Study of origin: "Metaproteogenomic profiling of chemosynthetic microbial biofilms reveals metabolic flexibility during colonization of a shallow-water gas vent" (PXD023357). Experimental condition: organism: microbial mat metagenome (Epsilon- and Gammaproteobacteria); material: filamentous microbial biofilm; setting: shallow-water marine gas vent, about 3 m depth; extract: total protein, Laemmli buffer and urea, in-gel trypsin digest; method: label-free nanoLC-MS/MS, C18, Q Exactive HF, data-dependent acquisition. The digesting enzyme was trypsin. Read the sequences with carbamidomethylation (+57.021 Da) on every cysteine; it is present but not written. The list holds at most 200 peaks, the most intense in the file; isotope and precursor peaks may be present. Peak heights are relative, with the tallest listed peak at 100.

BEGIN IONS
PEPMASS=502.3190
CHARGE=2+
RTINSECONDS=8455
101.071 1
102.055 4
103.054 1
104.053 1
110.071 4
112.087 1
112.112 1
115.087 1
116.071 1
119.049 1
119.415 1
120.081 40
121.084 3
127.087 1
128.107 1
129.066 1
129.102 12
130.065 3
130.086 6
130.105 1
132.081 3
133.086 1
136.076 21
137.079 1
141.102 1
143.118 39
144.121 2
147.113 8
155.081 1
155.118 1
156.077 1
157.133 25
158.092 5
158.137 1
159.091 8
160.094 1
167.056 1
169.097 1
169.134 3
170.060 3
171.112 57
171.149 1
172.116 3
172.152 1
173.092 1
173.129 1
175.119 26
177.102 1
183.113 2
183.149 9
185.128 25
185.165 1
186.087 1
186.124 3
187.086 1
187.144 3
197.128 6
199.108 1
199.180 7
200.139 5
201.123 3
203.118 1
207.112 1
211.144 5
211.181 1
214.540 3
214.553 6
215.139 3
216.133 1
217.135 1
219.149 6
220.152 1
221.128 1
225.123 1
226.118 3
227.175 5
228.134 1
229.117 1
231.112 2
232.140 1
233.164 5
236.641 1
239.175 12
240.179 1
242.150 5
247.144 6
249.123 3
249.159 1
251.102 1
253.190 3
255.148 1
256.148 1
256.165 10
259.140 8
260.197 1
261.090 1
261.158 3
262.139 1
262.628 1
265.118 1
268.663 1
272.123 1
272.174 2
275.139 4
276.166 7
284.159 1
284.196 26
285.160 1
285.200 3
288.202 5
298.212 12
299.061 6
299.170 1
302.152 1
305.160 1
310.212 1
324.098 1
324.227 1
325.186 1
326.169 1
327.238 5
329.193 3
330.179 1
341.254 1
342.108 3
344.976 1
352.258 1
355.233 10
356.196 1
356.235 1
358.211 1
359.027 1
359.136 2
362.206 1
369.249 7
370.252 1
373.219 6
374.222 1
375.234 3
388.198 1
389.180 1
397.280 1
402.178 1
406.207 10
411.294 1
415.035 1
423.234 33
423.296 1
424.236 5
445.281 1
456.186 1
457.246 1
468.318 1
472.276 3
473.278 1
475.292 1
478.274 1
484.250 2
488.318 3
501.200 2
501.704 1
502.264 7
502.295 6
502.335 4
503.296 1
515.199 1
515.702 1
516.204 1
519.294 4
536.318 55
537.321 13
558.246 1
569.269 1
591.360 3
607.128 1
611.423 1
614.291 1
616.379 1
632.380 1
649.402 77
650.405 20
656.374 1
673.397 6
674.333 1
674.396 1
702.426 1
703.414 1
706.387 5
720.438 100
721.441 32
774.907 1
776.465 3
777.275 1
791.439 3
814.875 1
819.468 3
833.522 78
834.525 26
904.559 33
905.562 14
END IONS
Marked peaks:
m/z 112.087: imm. R-17
m/z 120.081: imm. F
m/z 121.084: imm. F isotope
m/z 143.118: a2
m/z 144.121: a2 isotope
m/z 157.133: internal-AL-28
m/z 158.092: y1-17
m/z 158.137: internal-AL-28 isotope
m/z 171.112: b2
m/z 172.116: b2 isotope
m/z 175.119: y1
m/z 185.128: internal-AL
m/z 199.180: internal-LL-28
m/z 221.128: internal-FT-28
m/z 227.175: internal-LL
m/z 231.112: internal-FT-18
m/z 233.164: internal-LF-28
m/z 249.123: internal-FT
m/z 256.165: internal-ALA
m/z 259.140: y2-17
m/z 261.158: internal-LF
m/z 268.663: y4^2+
m/z 276.166: y2
m/z 284.196: b3
m/z 285.200: b3 isotope
m/z 298.212: internal-LAL
m/z 327.238: a4
m/z 355.233: b4
m/z 356.235: b4 isotope
m/z 362.206: internal-LFT
m/z 369.249: internal-ALAL
m/z 370.252: internal-ALAL isotope
m/z 406.207: y3-17
m/z 411.294: internal-LALL
m/z 423.234: y3
m/z 424.236: y3 isotope
m/z 445.281: internal-ALLF
m/z 468.318: b5
m/z 475.292: internal-LLFT
m/z 519.294: y4-17
m/z 536.318: y4
m/z 537.321: y4 isotope
m/z 632.380: y5-17
m/z 649.402: y5
m/z 650.405: y5 isotope
m/z 702.426: y6-18
m/z 703.414: y6-17
m/z 720.438: y6
m/z 721.441: y6 isotope
m/z 833.522: y7
m/z 834.525: y7 isotope
m/z 904.559: y8
m/z 905.562: y8 isotope
What it could be: {"VALALLFTR": "99%"}
Modified residues: none
Monoisotopic mass: 1002.6226 Da
Share of listed intensity explained: 71%
Cleavages seen: 8 of 8
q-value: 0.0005